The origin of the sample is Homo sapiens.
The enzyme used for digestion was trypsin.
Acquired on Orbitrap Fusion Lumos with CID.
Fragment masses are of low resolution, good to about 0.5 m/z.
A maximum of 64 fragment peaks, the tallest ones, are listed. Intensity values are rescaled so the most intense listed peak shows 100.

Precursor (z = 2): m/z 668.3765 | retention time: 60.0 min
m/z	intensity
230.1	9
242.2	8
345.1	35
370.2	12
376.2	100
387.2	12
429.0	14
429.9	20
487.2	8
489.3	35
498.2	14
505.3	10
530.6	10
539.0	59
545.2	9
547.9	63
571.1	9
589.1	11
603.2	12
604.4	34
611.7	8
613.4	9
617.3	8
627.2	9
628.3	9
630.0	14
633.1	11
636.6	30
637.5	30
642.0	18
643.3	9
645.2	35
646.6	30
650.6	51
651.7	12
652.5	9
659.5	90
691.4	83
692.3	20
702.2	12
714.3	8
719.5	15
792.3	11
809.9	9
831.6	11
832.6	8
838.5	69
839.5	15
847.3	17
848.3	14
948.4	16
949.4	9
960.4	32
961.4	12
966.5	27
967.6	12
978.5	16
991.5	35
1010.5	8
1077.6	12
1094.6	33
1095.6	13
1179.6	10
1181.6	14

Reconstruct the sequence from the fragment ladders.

The precursor has m/z 668.3765 and charge 2+, which gives a neutral mass of 1334.738 Da.

From a start of water plus a proton (19.018), the y ions read from the C-terminal end:
y1 376.2: +357.2 = K(+229.16)
y2 489.3: +113.1 = L/I
y3 604.4: +115.1 = D
y4 691.4: +87.0 = S
y5 838.5: +147.1 = F
y6 966.5: +128.0 = Q
y7 1094.6: +128.1 = Q
What remains between the final y ion and the whole peptide (MH+)? 241.1 = possibly L/I + Q

b ladder as read from the N-terminus, with a proton (1.007) as the base:
b2 242.2: +241.2 = possibly L/I + Q
b3 370.2: +128.0 = Q
b4 498.2: +128.0 = Q
b5 645.2: +147.0 = F
b7 847.3: +202.1 = possibly A + M, or D + S, or T + T
b8 960.4: +113.1 = L/I
The gap from the last b ion to the whole peptide (MH+, less water) is 357.3, which corresponds to K(+229.16)

So far the sequence reads <241.2>QQFSDLK(tmt), with masses in place of the unread parts. Each L may be isoleucine.

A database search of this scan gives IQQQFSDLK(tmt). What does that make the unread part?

IQ weighs 241.143, for the gap of 241.2.
Peptide mass: 1334.740 Da (calculated).

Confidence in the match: firm, 99%
Interpreted peaks:
| m/z | ion |
|---|---|
| 376.2 | y1 |
| 489.3 | y2 |
| 604.4 | y3 |
| 691.4 | y4 |
| 838.5 | y5 |
| 966.5 | y6 |
| 1094.6 | y7 |
| 547.9 | y7++ |
| 242.2 | b2 |
| 370.2 | b3 |
| 498.2 | b4 |
| 645.2 | b5 |
| 847.3 | b7 |
| 960.4 | b8 |
| 627.2 | b5-H2O |
| 714.3 | b6-H2O |
| 617.3 | a5 |
| 659.5 | prec-H2O++ |
| 692.3 | y4 M+1 |
| 839.5 | y5 M+1 |
| 961.4 | b8 M+1 |
| 967.6 | y6 M+1 |
| 1095.6 | y7 M+1 |